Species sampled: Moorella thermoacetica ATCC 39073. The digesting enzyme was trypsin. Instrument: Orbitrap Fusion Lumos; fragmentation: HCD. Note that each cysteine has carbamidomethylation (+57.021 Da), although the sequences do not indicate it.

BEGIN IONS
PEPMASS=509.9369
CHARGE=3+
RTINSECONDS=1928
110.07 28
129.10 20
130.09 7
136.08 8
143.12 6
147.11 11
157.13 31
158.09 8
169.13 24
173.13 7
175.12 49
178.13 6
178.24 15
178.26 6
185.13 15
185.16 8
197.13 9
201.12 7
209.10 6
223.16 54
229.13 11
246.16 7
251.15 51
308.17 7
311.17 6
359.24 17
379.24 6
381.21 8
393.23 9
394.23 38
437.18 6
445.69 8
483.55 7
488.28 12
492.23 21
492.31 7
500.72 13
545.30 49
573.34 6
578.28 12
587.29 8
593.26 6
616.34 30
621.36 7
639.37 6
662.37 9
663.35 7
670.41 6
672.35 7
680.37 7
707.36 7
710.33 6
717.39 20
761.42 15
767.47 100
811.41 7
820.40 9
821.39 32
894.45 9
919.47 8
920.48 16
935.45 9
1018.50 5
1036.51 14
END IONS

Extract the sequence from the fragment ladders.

Precursor m/z 509.9369, charge 3+, neutral mass 1526.789 Da.

y series read C-terminus first; origin at water plus a proton (19.018):
y1 175.12: +156.10 = R
y2 246.16: +71.04 = A
y3 359.24: +113.08 = L/I
y4 488.28: +129.04 = E
y5 545.30: +57.02 = G
y6 616.34: +71.04 = A
y7 717.39: +101.05 = T
y9 935.45: +218.06 = possibly A + M(+15.99), or M + S (order not shown)
y10 1036.51: +101.06 = T
From the last y ion to the whole peptide (MH+): 491.29 = an unread stretch

Reading the b ions from the N-terminus, with a proton (1.007) as the start:
b2 185.13: +184.12 = possibly A + L/I (order not shown)
b(n) 680.37: +495.24 = an unread stretch
b(n) 811.41: +131.04 = M

From b 185.13, y 1036.51 and the neutral mass: 307.16 = an unread stretch
From b 680.37, y 935.45 and the neutral mass: 87.02 = S

The steps fix {184.12}{307.16}TSMTAGELAR, where a mass stands for residues that they leave open. Each L may be isoleucine.

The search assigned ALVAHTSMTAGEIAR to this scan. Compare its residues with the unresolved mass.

184.12 Da is AL, whose residues add up to 184.121.
307.16 Da is VAH, whose residues add up to 307.164.
The peptide's calculated mass is 1526.788 Da.

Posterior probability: 99%
Peaks accounted for: y1 (175.12) | y2 (246.16) | y3 (359.24) | y4 (488.28) | y5 (545.30) | y6 (616.34) | y7 (717.39) | y9 (935.45) | y10 (1036.51) | y11++ (587.29) | y13++ (672.35) | b2 (185.13) | b7 (680.37) | b8 (811.41) | y1-NH3 (158.09) | y2-NH3 (229.13) | y10-H2O (1018.50) | y11-H2O++ (578.28) | b7-H2O (662.37) | b9-H2O (894.45) | a2 (157.13) | internal VAH (308.17) | imm(H) (110.07)